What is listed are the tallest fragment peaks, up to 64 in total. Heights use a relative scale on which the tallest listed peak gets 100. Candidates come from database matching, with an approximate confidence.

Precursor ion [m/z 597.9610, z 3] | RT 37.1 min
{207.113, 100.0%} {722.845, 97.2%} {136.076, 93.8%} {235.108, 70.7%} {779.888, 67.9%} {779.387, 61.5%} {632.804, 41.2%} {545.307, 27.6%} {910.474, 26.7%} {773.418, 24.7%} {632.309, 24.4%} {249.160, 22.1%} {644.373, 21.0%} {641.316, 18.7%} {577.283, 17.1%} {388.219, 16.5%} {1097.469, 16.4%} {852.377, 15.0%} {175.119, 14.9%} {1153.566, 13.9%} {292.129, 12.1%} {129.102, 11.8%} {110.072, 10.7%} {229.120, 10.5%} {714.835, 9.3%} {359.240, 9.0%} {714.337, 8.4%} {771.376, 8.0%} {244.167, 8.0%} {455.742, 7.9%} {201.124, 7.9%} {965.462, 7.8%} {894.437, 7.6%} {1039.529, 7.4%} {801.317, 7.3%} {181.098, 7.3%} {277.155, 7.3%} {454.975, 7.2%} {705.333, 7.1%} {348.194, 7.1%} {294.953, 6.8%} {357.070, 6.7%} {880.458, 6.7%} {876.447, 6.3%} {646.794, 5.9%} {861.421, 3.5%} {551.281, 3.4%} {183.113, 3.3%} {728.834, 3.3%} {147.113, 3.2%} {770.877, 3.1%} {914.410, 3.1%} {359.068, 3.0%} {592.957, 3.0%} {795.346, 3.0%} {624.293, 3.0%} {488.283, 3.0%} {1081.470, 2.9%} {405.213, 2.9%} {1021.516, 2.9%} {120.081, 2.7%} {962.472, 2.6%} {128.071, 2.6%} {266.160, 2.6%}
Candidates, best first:
  AYIYQNEHEVGEAIR (prob. 0.99)
Modifications: none | Molecular formula: C79H118N22O26 | Calculated monoisotopic mass: 1790.8588 Da | Share of listed intensity explained: 81% | Cleavages seen: 12 of 14 | Protein: Aldo-keto reductase family 1 member D1 (AKR1D1, P51857) | Protein positions: 55-69 | Species: Homo sapiens | Order taken from the database: A1-Y2, A13-I14
Peaks accounted for:
- 110.072: H immonium
- 136.076: Y immonium
- 175.119: y1
- 201.124: int. EV-CO
- 207.113: a2
- 229.120: int. EV
- 235.108: b2
- 249.160: int. YI-CO
- 277.155: int. YI
- 292.129: int. YQ
- 348.194: b3
- 359.240: y3
- 405.213: int. IYQ
- 455.742: y8²⁺
- 488.283: y4
- 545.307: y5
- 577.283: y10²⁺
- 624.293: b10²⁺
- 632.309: y11-H2O²⁺
- 632.804: y11-NH3²⁺
- 641.316: y11²⁺
- 644.373: y6
- 714.337: y12-NH3²⁺
- 714.835: y12-NH3²⁺+i
- 722.845: y12²⁺
- 770.877: y13-NH3²⁺
- 773.418: y7
- 779.387: y13²⁺
- 779.888: y13²⁺+i
- 910.474: y8
- 1021.516: y9-H2O
- 1039.529: y9
- 1153.566: y10

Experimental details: The sample was taken from Homo sapiens. Fragmented using HCD.